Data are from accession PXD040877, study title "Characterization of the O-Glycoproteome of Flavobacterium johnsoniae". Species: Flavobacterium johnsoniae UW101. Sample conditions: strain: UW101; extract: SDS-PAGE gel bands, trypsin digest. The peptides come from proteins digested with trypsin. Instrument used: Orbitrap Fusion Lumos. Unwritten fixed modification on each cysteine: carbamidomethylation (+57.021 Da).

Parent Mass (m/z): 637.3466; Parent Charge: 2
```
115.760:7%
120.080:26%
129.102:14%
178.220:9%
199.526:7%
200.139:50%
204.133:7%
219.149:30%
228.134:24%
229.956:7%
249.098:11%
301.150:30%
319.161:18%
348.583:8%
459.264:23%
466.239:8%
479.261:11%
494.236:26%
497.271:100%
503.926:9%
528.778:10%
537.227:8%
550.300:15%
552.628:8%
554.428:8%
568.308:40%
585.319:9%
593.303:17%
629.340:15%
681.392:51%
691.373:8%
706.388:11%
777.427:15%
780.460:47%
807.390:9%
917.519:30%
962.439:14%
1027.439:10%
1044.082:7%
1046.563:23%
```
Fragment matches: {"129.102": "y1-H2O+", "200.139": "a2+", "204.133": "y2+", "228.134": "b2+", "301.150": "y3+", "459.264": "y9++", "466.239": "a4+", "479.261": "y5-H2O+", "494.236": "b4+", "497.271": "y5+", "550.300": "y6-H2O+", "568.308": "y6+", "593.303": "b5+", "681.392": "y7+", "706.388": "b6+", "777.427": "b7+", "780.460": "y8+", "917.519": "y9+", "1046.563": "y10+"}
Sequences that fit:
1) NIEHVLAPVD(-h2o)GK, probability 80%
Precursor neutral mass: 1272.679 Da